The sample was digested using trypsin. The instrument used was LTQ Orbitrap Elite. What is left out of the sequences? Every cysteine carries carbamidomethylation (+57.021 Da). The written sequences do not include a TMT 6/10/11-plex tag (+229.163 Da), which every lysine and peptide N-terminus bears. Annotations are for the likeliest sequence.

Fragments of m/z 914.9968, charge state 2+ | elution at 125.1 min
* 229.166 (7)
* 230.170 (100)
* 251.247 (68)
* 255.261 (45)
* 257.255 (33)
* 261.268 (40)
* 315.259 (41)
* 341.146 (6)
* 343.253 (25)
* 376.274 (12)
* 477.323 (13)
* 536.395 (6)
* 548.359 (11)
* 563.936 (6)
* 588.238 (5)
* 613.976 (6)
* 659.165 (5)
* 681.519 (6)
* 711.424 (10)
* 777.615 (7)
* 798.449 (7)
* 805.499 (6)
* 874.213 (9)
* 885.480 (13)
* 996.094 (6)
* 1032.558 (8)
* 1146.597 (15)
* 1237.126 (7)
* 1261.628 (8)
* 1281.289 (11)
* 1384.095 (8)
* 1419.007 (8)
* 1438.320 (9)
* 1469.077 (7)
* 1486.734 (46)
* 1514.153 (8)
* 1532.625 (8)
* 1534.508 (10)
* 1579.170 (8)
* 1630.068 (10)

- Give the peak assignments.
  y1 at 376.274; y2 at 477.323; y3 at 548.359; y4 at 711.424; y5 at 798.449; y6 at 885.480; y7 at 1032.558; y8 at 1146.597; y9 at 1261.628; y11 at 1486.734; b1 at 343.253; a1 at 315.259; internal PQD at 341.146; cleaved tag at 230.170

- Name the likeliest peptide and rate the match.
  IPQDNFSSYATK
Chance of being right: 0.99

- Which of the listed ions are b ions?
  b1.

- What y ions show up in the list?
  y1, y2, y3, y4, y5, y6, y7, y8, y9 and y11.

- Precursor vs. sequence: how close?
  The error is +1.0 ppm, given a calculated m/z of 914.9959.

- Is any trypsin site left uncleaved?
  Missed cleavages: none.